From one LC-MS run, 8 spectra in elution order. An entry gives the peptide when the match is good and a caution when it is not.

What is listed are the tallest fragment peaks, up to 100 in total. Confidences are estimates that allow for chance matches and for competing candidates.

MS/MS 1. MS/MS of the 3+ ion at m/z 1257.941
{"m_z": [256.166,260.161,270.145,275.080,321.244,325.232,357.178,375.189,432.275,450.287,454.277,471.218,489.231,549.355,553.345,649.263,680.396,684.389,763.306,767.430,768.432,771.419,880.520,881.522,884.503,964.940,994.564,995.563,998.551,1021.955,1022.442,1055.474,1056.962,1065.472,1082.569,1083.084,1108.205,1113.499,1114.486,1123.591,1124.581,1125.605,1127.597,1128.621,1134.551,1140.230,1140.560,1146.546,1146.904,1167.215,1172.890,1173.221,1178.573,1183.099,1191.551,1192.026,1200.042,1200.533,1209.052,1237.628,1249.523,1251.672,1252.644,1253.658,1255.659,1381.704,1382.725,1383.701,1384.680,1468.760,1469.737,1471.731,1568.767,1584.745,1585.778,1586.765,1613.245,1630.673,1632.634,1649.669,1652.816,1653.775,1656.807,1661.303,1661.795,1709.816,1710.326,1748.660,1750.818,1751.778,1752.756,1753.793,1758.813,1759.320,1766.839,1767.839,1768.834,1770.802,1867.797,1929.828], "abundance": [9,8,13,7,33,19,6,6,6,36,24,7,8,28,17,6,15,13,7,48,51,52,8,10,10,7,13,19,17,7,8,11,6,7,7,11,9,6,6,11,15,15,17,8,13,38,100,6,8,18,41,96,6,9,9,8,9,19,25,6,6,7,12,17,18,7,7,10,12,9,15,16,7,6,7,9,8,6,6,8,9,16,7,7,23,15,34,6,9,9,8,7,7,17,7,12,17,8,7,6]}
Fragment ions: y4 (454.277); y10 (1065.472); y29 2+ (1613.245); y30 2+ (1661.795); y31 2+ (1710.326); y32 2+ (1758.813); y32 3+ (1172.890); b3 (256.166); y31-H3PO4 2+ (1661.303); y32-H3PO4 2+ (1709.816); b11-NH3 (1178.573); y32 3+ M+1 (1173.221); y32 2+ M+1 (1759.320)
Putative peptide: AAIPPPVYEEQDRPRSPTGPSNSFLANMGGT[+79.9663]VAHK
Confidence in the match: very low
Lower-ranked matches: AAIPPPVYEEQDRPRS[+79.9663]PTGPSNSFLANMGGTVAHK (very low); AAIPPPVYEEQDRPRSPTGPSNS[+79.9663]FLANMGGTVAHK (very low); AAIPPPVYEEQDRPRSPTGPS[+79.9663]NSFLANMGGTVAHK (very low)

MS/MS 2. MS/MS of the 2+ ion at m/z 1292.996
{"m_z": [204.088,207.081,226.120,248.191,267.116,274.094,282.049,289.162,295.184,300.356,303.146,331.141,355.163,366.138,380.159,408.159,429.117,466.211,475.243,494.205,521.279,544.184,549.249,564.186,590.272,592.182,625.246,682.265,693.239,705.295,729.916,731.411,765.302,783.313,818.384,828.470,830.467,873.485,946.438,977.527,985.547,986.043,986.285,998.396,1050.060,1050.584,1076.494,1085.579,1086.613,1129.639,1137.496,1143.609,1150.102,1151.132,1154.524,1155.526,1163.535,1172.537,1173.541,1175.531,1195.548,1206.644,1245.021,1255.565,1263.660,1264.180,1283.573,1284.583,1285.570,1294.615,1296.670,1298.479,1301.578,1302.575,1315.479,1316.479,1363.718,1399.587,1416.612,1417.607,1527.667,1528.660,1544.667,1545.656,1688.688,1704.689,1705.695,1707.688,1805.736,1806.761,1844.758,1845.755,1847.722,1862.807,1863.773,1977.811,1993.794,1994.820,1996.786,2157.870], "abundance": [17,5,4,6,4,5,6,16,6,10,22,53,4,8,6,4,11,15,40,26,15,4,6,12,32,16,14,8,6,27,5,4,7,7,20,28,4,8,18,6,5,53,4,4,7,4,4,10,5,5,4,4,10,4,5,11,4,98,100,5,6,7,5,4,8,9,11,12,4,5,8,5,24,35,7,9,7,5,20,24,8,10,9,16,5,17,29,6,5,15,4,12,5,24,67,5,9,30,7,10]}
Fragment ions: y2 (289.162); y3 (475.243); y4 (590.272); y5 (705.295); y6 (818.384); y7 (946.438); y9 (1172.537); y10 (1301.578); y11 (1416.612); y12 (1544.667); y13 (1704.689); y14 (1805.736); y16 (1993.794); b2 (282.049); b3 (429.117); b4 (592.182); y9-H2O (1154.524); y10-H2O (1283.573); y11-NH3 (1399.587); y15-H2O (1844.758); y15-NH3 (1845.755); b3-H3PO4 (331.141); b4-H3PO4 (494.205); b5-H3PO4 (625.246); b6-H3PO4 (682.265); b7-H3PO4 (783.313); b11-H3PO4 (1315.479); a4 (564.186); internal PEQ (355.163); y9 M+1 (1173.541); y10-H2O M+1 (1284.583); y10 M+1 (1302.575); b11-H3PO4 M+1 (1316.479); y11 M+1 (1417.607); y13 M+1 (1705.695)
Putative peptide: NS[+79.9663]FYMGTC[+57.0215]QDEPEQLDDWNR
Confidence in the match: very high
Bond coverage: 15 of 19

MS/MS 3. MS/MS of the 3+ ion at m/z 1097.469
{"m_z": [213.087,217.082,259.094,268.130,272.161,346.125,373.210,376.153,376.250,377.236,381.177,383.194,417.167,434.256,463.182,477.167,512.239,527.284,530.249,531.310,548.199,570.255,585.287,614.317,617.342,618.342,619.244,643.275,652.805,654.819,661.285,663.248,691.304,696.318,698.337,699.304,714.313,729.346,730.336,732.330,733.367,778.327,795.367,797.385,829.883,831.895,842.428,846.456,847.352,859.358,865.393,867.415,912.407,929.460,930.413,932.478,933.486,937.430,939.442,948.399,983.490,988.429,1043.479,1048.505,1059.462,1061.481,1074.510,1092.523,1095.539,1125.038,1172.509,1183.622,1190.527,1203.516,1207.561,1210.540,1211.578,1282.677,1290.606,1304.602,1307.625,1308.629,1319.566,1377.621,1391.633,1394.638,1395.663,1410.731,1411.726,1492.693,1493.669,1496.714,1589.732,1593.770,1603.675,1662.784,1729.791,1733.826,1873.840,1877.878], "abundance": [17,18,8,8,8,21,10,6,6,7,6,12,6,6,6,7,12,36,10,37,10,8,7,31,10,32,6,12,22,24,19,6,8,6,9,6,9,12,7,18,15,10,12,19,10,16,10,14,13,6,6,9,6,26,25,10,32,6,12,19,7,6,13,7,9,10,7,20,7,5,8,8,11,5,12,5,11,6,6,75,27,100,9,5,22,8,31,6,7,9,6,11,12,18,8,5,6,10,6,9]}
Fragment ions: y3 (373.210); y5 (527.284); y6 (614.317); y7 (729.346); y8 (842.428); y9 (929.460); y10 (1092.523); y11 (1207.561); y12 (1304.602); y12 2+ (652.805); y13 (1391.633); y13 2+ (696.318); y14 (1492.693); y15 (1589.732); y15 2+ (795.367); b3 (272.161); b5 (530.249); b6 (661.285); b7 (732.330); b8 (847.352); b9 (948.399); b10 (1061.481); b11 (1190.527); b12 (1319.566); y10-H2O (1074.510); y16-H3PO4 2+ (829.883); y17-H3PO4 (1729.791); y17-H3PO4 2+ (865.393); y19-H3PO4 (1873.840); y19-H3PO4 2+ (937.430); b4-H2O (383.194); b5-H2O (512.239); b6-H2O (643.275); b7-H2O (714.313); b10-H2O (1043.479); b11-H2O (1172.509); b16-H3PO4 (1603.675); internal PD (213.087); internal SE (217.082); internal EE (259.094); internal SEE (346.125); internal PDY (376.153); internal PGPE (381.177); internal SPDY (463.182); internal SEEM (477.167)
Putative peptide: ALSEEMADTLEEGSAS[+79.9663]PTSPDYSLDSPGPEK
Confidence in the match: high
Bond coverage: 21 of 30

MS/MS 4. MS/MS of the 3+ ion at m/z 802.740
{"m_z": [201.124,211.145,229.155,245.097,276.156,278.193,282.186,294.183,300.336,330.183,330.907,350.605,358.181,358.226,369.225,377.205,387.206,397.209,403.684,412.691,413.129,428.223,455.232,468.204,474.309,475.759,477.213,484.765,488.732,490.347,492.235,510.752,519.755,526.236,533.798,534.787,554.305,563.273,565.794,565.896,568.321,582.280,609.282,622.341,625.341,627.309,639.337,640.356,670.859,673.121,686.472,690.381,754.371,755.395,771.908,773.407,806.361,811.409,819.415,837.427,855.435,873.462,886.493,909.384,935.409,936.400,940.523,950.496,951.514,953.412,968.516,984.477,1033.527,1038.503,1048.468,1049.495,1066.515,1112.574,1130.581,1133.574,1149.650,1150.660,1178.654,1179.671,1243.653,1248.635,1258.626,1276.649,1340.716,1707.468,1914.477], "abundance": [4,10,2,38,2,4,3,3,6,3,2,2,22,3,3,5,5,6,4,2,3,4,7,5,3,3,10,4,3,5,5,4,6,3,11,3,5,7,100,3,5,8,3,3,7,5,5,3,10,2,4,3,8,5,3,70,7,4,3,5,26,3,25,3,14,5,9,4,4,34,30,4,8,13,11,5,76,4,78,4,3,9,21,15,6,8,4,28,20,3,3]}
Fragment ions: y2 (276.156); y3 (377.205); y4 (492.235); y5 (563.273); y7 (773.407); y7 2+ (387.206); y8 (886.493); y9 (1033.527); y10 (1130.581); y10 2+ (565.794); y11 (1243.653); y11 2+ (622.341); y12 (1340.716); y12 2+ (670.859); b2 (201.124); b7 2+ (412.691); b8 (953.412); b8 2+ (477.213); b10 2+ (582.280); b11 (1276.649); y7-H2O (755.395); y10-H2O (1112.574); y10-CH4SO 2+ (533.798); y11-CH4SO (1179.671); b5-H3PO4 (554.305); b6-H3PO4 (625.341); b7-H2O (806.361); b7-H2O 2+ (403.684); b8-H3PO4 (855.435); b8-H2O (935.409); b8-NH3 (936.400); b8-H3PO4 2+ (428.223); b8-H2O 2+ (468.204); b9-H3PO4 (968.516); b9-H2O (1048.468); b9-H3PO4 2+ (484.765); b11-H3PO4 (1178.654); b11-H2O (1258.626); a11 (1248.635); internal IP (211.145); internal PM[+15.9949] (245.097); internal LPM[+15.9949] (358.181); internal PLAD (397.209); internal PLPM[+15.9949] (455.232); internal PLPM[+15.9949]L (568.321)
Putative peptide: LSRQS[+79.9663]ATEIPLPM[+15.9949]LPLADTEK
Confidence in the match: high
Lower-ranked matches: LS[+79.9663]RQSATEIPLPM[+15.9949]LPLADTEK (very low)
Bond coverage: 13 of 20

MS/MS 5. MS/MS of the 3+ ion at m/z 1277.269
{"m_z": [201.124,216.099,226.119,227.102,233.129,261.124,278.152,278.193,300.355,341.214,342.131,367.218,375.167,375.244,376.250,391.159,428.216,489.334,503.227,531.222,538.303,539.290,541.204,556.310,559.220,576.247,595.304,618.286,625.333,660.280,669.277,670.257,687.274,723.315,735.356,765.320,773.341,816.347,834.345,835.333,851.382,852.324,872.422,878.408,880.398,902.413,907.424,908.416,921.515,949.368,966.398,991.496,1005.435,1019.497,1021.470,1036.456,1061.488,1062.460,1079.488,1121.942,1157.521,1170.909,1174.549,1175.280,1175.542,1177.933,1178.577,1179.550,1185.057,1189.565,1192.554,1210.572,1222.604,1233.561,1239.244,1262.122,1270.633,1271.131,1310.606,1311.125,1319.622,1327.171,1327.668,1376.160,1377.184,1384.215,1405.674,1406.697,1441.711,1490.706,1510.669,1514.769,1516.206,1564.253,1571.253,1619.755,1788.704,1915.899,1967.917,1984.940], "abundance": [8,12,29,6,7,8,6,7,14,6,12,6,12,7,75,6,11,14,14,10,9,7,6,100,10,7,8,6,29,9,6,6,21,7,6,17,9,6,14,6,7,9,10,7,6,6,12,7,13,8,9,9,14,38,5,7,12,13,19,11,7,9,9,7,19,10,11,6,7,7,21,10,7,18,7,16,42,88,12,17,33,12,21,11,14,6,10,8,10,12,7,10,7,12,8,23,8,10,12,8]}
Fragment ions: y5 (556.310); y6 (723.315); y9 (1019.497); y12 (1405.674); y23 2+ (1185.057); y26 2+ (1319.622); y27 2+ (1376.160); b6 (576.247); b8 (851.382); b9 (966.398); b10 (1079.488); b11 (1192.554); y5-H2O (538.303); y5-NH3 (539.290); y6-H3PO4 (625.333); y9-H3PO4 (921.515); y24-H2O 2+ (1233.561); y26-H3PO4 2+ (1270.633); y26-H2O 2+ (1310.606); y26-NH3 2+ (1311.125); y27-H3PO4 2+ (1327.171); y30-H3PO4 2+ (1514.769); b6-NH3 (559.220); b7-NH3 (687.274); b8-NH3 (834.345); b9-NH3 (949.368); b10-H2O (1061.488); b10-NH3 (1062.460); b11-H2O (1174.549); b11-NH3 (1175.542); internal TN (216.099); internal GPA (226.119); internal PY-CO (233.129); internal PY (261.124); internal PYN (375.167); internal QFD (391.159); internal PYNQ (503.227); internal PYNQFD (765.320); y26-H3PO4 2+ M+1 (1271.131); y27-H3PO4 2+ M+1 (1327.668)
Putative peptide: GGSPYNQFDIIPGDTLGGHTGPAGDSWLPAKS[+79.9663]PPTNK
Confidence in the match: high
Bond coverage: 10 of 36

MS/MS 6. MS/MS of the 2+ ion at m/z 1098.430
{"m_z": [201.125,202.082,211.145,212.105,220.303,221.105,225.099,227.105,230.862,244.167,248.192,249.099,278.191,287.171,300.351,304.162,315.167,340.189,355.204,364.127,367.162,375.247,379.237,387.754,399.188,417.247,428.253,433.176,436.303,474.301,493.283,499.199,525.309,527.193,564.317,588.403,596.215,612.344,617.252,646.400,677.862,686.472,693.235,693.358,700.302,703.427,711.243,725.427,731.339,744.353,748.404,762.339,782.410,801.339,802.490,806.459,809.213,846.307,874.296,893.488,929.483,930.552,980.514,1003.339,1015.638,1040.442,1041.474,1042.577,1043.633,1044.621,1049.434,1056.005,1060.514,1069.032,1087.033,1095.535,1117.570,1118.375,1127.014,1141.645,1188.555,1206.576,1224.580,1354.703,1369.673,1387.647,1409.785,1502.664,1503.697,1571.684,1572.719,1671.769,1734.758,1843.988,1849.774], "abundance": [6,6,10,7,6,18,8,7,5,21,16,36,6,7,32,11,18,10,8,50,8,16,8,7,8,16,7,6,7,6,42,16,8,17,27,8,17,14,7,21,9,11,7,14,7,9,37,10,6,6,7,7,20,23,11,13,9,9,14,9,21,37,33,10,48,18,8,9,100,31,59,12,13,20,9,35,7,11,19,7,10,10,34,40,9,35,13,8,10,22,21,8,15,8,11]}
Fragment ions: y2 (304.162); y3 (417.247); y4 (564.317); y5 (693.358); y7 (893.488); y8 (980.514); y9 (1095.535); y10 (1224.580); y11 (1387.647); y12 (1502.664); b2 (249.099); b3 (364.127); b4 (527.193); b6 (809.213); y10-H2O (1206.576); y13-H3PO4 (1571.684); y14-H3PO4 (1734.758); y15-H3PO4 (1849.774); b5-H3PO4 (596.215); b6-H3PO4 (711.243); b7-H3PO4 (874.296); b8-H3PO4 (1003.339); b9-H3PO4 (1118.375); a2 (221.105); a4 (499.199); precursor-H3PO4 2+ (1049.434)
Putative peptide: [-17.0265]-QHDYS[+79.9663]DYEDSSLEFLER
Confidence in the match: very high
Bond coverage: 13 of 16

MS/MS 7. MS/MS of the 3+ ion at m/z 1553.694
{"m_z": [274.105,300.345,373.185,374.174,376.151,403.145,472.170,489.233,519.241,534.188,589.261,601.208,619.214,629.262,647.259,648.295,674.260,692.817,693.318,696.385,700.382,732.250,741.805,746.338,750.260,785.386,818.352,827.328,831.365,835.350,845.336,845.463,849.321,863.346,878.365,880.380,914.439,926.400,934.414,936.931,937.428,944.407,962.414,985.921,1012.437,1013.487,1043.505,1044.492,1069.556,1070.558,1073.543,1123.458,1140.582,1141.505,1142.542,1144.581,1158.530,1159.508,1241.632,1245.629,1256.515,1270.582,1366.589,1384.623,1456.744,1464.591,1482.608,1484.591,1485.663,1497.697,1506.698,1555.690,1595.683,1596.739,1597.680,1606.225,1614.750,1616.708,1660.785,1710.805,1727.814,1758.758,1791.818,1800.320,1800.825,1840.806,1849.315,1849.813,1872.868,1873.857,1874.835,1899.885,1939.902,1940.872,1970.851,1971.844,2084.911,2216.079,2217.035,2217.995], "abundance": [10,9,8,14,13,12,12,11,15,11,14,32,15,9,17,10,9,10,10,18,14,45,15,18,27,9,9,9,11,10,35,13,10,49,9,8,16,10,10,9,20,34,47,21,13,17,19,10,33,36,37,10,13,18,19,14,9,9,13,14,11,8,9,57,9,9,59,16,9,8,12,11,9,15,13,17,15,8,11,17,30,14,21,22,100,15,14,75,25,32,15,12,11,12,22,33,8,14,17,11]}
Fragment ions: y4 (519.241); y8 (1012.437); y10 (1256.515); y12 (1482.608); y12 2+ (741.805); y13 (1595.683); y14 (1758.758); y16 (1970.851); y16 2+ (985.921); y30 2+ (1800.825); y31 2+ (1849.315); b6 (619.214); b7 (750.260); b8 (863.346); b9 (962.414); y9-H3PO4 (1043.505); y9-H2O (1123.458); y10-H3PO4 (1158.530); y12-H3PO4 (1384.623); y12-H2O (1464.591); y12-H3PO4 2+ (692.817); y13-H3PO4 (1497.697); y14-H3PO4 (1660.785); y16-H3PO4 (1872.868); y16-H3PO4 2+ (936.931); y27-H2O 2+ (1596.739); y30-H2O 2+ (1791.818); y31-H3PO4 2+ (1800.320); y31-NH3 2+ (1840.806); b5-H2O (472.170); b6-H2O (601.208); b7-H2O (732.250); b8-H2O (845.336); b9-H2O (944.407); a8 (835.350); internal ESG (274.105); internal PFQ (373.185); internal EML (374.174); internal PDY (376.151); internal ESGE (403.145); internal LPDY (489.233); internal PFQDT (589.261); y12-H3PO4 2+ M+1 (693.318); y16-H3PO4 M+1 (1873.857); y16 M+1 (1971.844)
Putative peptide: SESGEEMLVPFQDTPVEVEQNTELPDYLPEDES[+79.9663]PTKEQDK
Confidence in the match: moderate
Lower-ranked matches: SESGEEMLVPFQDTPVEVEQNTELPDYLPEDESPT[+79.9663]KEQDK (very low)

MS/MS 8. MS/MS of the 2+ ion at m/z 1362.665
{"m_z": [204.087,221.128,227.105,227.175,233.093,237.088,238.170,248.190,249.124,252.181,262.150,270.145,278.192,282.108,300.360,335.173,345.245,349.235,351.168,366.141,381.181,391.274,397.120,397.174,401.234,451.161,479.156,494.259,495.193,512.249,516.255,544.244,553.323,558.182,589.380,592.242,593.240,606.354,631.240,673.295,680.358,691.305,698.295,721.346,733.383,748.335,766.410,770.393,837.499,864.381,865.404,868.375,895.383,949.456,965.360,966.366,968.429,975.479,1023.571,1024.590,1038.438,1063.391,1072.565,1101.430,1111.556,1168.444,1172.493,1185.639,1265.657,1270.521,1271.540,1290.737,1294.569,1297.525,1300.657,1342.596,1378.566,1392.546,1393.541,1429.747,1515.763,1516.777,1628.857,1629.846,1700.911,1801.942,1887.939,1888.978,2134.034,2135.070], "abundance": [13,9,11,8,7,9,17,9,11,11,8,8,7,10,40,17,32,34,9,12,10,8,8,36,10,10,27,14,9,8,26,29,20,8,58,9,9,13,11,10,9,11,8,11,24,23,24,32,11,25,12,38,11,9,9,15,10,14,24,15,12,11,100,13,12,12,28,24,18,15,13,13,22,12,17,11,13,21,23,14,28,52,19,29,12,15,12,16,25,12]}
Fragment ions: y2 (262.150); y7 (733.383); y10 (1072.565); y11 (1185.639); y12 (1300.657); y14 (1515.763); y15 (1628.857); y18 (1887.939); b4 (479.156); b5 (592.242); b3-H3PO4 (282.108); b4-H3PO4 (381.181); b5-H3PO4 (494.259); b12-H3PO4 (1111.556); a4 (451.161)
Putative peptide: S[+79.9663]PDVISSASTALSQDIPEIASEALSR
Confidence in the match: high
Bond coverage: 10 of 25

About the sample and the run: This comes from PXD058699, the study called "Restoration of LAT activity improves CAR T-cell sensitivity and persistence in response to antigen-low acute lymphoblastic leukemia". The biological source of the sample is Homo sapiens. SDS/TCEP lysis, SP3 digestion with Lys-C/trypsin, TiO2 then Fe-NTA phosphopeptide enrichment, high-pH C18 fractionation into 12 concatenated fractions; SILAC (light/medium/heavy) analysed on Q Exactive HF-X. The sample: strain: Jurkat (CD22BBz CAR clone) co-incubated with NALM6; material: cells; time: 15 min co-incubation; extract: phosphopeptides (TiO2 and Fe-NTA enrichment); fraction: high pH fraction 11. Proteins were subjected to digestion with trypsin. MS/MS on Q Exactive HF-X, fragmentation by HCD.